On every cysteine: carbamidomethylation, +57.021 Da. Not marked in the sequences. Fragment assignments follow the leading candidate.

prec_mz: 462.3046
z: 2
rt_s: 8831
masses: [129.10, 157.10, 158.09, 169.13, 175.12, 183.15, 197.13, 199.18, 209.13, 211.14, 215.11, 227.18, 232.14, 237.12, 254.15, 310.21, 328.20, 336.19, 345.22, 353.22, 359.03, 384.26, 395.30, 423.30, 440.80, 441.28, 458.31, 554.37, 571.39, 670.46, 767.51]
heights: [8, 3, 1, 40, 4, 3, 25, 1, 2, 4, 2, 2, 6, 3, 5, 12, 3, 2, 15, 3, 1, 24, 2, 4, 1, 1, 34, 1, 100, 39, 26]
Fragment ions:
y1 +R 175.12
y2 +G 232.14
y3 +L 345.22
y4 +L 458.31
y5 +L 571.39
y6 +V 670.46
y7 +P 767.51
y7(2+) 384.26
b1 +(carb)-L 157.10
b2 +P 254.15
b3 +V 353.22
y1-NH3 158.09
y2-NH3 215.11
y3-NH3 328.20
y4-NH3 441.28
y5-NH3 554.37
a1 129.10
PV-CO internal 169.13
PV internal 197.13
LL-CO internal 199.18
LL internal 227.18
PVL internal 310.21
PVLL internal 423.30
Proposed sequence: (carb)-LPVLLLGR
Reliability: fairly high
Also possible: none found
Molecular formula: C43H78N12O10
Mass error: -1.9 ppm
Intensity explained: 95%
Bonds covered: 7 of 7
Taxon: Homo sapiens
Order not shown by the fragments: none

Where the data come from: The sample originates from Homo sapiens. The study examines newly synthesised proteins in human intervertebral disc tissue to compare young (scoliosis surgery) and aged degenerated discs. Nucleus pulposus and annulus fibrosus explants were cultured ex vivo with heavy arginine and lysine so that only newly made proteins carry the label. Sample conditions: material: annulus fibrosus; treatment: ex vivo explant culture with heavy arginine and lysine in hypoxia (1% oxygen); time: 7 days; medium: arginine- and lysine-free alpha-MEM with 10% dialysed FBS, Arg6 and Lys4. Proteins were cut into peptides with trypsin. Precursors were fragmented using HCD; instrument: Orbitrap Fusion Lumos.